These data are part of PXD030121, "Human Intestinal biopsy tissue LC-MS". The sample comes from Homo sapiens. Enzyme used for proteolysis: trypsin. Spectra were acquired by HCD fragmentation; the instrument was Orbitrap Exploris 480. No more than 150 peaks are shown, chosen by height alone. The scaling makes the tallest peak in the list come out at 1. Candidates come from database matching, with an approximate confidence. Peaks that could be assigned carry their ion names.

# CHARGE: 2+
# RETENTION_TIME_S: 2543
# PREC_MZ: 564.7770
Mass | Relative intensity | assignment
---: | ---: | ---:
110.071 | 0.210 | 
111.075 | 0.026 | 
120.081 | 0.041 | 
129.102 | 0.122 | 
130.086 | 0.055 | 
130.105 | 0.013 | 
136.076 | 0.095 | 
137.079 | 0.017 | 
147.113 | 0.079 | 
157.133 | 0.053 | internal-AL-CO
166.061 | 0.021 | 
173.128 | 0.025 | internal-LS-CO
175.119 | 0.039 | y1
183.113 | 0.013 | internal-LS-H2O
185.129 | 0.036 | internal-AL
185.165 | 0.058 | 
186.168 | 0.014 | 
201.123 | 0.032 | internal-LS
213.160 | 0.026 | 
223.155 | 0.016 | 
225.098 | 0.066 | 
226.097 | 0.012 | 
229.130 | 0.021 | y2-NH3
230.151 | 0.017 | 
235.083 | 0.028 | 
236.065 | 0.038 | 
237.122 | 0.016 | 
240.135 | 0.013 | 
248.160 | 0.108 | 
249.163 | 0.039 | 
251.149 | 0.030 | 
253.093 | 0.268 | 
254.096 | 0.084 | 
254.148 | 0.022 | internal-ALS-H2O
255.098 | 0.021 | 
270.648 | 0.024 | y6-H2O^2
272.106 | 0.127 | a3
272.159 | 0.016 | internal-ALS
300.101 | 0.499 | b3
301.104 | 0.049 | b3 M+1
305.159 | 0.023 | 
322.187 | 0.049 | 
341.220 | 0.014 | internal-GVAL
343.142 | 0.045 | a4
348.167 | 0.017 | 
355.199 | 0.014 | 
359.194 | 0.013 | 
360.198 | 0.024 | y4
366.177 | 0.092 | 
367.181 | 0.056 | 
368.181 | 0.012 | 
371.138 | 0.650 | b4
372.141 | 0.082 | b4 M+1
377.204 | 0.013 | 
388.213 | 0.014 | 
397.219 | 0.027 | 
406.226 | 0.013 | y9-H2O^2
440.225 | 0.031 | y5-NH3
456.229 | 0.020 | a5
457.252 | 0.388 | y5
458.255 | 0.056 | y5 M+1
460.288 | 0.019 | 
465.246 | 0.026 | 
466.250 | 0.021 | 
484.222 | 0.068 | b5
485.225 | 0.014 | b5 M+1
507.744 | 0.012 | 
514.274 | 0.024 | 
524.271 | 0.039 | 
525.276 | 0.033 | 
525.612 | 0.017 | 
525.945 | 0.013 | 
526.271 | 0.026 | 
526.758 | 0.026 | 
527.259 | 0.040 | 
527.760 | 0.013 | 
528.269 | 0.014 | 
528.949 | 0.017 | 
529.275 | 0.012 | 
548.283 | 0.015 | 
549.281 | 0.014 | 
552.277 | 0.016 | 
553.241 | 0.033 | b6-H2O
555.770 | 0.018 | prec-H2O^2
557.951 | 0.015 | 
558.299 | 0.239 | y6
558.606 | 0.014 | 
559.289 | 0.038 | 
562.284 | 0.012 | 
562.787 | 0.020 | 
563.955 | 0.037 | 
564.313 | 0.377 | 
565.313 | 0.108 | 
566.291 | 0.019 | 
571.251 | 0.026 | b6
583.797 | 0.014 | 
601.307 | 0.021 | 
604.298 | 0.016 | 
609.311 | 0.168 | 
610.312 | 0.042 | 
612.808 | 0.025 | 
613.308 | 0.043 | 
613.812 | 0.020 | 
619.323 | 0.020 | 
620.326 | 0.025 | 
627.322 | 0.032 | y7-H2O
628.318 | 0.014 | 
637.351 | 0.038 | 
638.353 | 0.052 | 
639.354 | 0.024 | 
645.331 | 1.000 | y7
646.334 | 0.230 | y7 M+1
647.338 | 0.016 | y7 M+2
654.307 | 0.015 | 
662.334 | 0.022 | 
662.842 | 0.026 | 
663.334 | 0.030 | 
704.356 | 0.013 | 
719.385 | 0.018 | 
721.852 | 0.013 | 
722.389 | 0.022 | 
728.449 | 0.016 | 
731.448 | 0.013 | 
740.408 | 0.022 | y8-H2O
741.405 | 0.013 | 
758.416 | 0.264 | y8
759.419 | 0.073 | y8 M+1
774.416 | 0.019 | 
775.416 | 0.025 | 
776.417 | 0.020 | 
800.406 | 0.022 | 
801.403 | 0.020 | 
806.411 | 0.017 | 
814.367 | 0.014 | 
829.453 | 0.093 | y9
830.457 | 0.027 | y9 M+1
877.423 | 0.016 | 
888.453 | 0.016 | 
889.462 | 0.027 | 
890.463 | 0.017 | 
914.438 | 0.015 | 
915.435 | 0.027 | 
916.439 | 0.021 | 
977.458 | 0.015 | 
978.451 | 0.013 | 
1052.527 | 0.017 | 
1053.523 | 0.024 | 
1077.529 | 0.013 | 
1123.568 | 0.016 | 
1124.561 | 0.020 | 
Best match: C[Pyro-carbamidomethyl]GVALSTPGGAR, moderate, 70%
Neutral mass: 1127.539 Da